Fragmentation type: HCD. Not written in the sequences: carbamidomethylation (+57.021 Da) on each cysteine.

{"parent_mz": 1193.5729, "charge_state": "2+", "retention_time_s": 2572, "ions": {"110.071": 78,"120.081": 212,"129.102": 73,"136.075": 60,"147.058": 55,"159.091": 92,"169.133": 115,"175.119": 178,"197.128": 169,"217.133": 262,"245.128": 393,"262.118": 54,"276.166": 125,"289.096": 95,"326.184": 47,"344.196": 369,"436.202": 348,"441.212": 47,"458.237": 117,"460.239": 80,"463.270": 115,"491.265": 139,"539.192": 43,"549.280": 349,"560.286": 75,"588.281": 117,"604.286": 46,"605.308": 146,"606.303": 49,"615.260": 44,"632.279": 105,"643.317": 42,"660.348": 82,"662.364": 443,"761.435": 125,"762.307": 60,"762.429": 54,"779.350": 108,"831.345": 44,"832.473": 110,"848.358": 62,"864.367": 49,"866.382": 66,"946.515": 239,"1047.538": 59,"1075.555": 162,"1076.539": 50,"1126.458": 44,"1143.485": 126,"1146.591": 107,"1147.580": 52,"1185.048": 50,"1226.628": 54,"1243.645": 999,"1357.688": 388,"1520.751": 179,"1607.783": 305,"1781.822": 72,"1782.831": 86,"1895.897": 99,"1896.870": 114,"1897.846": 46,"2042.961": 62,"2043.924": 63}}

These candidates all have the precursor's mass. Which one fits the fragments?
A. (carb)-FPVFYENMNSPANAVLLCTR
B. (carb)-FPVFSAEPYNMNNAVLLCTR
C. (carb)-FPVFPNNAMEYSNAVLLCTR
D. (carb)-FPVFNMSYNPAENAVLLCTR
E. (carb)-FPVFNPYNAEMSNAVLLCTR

D, (carb)-FPVFNMSYNPAENAVLLCTR.

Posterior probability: 99%
Identified fragments: y1 175.12; y2 276.17; y4 549.28; y5 662.36; y6 761.44; y7 832.47; y8 946.52; y9 1075.56; y10 1146.59; y11 1243.65; y12 1357.69; y13 1520.75; y14 1607.78; b6 779.35; b7 866.38; b9 1143.49; y11-NH3 1226.63; b9-NH3 1126.46; prec-NH3++ 1185.05; internal-PV-CO 169.13; internal-PV 197.13; internal-FN 262.12; internal-PVF 344.20; internal-PVFN 458.24; imm(F) 120.08; imm(Y) 136.08